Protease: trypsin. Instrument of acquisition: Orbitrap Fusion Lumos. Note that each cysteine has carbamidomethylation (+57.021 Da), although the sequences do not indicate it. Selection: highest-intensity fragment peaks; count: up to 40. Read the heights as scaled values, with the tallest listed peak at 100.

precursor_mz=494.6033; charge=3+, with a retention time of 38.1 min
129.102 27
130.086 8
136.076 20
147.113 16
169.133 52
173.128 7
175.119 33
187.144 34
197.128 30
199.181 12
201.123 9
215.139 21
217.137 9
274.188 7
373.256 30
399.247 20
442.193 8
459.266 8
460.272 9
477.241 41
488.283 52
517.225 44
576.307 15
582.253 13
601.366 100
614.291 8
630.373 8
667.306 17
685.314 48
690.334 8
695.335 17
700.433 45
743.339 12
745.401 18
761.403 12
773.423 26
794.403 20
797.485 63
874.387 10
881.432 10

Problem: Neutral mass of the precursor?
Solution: A neutral mass of 1480.788 Da follows from (m/z − 1.00728) × 3.

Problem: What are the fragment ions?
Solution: 175.119 y1; 274.188 y2; 373.256 y3; 488.283 y4; 601.366 y5; 700.433 y6; 797.485 y7; 399.247 y7 2+; 517.225 b5; 685.314 b7; 881.432 b9; 442.193 b4-H2O; 667.306 b7-H2O; 169.133 int(PV-CO); 197.128 int(PV)

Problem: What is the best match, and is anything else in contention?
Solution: DKTDGPAPVIDVVR [very high, 99%]
Likely also present: TDVHEIVLVGGSTR/3 at m/z 494.94, with 477.241 y5; 576.307 y6; 582.253 b5; 695.335 b6; 794.403 b7